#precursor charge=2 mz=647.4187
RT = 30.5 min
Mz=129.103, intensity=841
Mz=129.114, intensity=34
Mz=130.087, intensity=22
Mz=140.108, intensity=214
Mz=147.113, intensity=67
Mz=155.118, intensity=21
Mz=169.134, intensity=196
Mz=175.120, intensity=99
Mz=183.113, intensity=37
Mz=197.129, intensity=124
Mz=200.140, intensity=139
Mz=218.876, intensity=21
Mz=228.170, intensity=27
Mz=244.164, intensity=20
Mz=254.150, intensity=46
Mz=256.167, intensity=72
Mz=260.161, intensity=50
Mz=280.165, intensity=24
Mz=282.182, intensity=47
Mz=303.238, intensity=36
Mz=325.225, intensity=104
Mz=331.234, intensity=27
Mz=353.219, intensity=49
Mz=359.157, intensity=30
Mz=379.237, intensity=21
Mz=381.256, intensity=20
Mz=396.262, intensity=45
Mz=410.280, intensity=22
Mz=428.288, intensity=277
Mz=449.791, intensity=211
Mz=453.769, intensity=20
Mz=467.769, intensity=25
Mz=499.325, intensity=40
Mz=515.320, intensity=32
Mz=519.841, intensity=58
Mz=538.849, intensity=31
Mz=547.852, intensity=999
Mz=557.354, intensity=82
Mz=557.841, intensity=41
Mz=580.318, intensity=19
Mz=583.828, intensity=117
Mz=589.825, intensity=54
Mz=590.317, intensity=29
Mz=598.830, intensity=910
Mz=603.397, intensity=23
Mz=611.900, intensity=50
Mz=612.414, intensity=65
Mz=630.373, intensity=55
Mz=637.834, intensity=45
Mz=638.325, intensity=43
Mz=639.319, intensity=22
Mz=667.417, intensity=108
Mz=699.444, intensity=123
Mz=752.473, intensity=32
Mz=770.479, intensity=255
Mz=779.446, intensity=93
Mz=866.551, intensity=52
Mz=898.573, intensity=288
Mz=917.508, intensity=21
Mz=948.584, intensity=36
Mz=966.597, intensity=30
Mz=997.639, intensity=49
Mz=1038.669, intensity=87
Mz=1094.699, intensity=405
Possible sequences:
- AKPVKASK[Propionyl]PK[Propionyl]K, probability 0.90
Modifications: propionylation on K8 and propionylation on K10; Calculated monoisotopic mass: 1292.8180 Da; Mass error: +3.7 ppm; Bond coverage: 10 of 10; From protein: Histone H1.0 (H1-0, P07305); Residues: 165-175; Protein's organism: Homo sapiens; Neutral mass: 1292.823 Da; Stretches of unproven order: none
Explained peaks: 547.852 = y9^2, 129.103 = y1-H2O, 1094.699 = y9, 898.573 = y7, 428.288 = y3, 770.479 = y6, 449.791 = y7^2, 169.134 = internal PV-CO, 200.140 = b2, 197.129 = internal PV, 699.444 = y5, 667.417 = internal PVKASK[Propionyl], 325.225 = internal KPV, 147.113 = y1, 612.414 = y4, 866.551 = b8, 611.900 = y10^2, 997.639 = y8, 282.182 = internal K[Propionyl]P, 396.262 = b4, 499.325 = y8^2, 183.113 = b2-NH3, 752.473 = y6-H2O, 538.849 = y9-H2O^2, 331.234 = y2, 228.170 = internal VK, 280.165 = b3-NH3, 410.280 = y3-H2O, 130.087 = y1-NH3, 379.237 = b4-NH3

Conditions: Sample from Homo sapiens. The sample: strain: U2OS; material: cells (histone gel bands from total extract). Digestion enzyme: trypsin. The peptide ions were fragmented by HCD; the mass spectrometer was Q Exactive HF.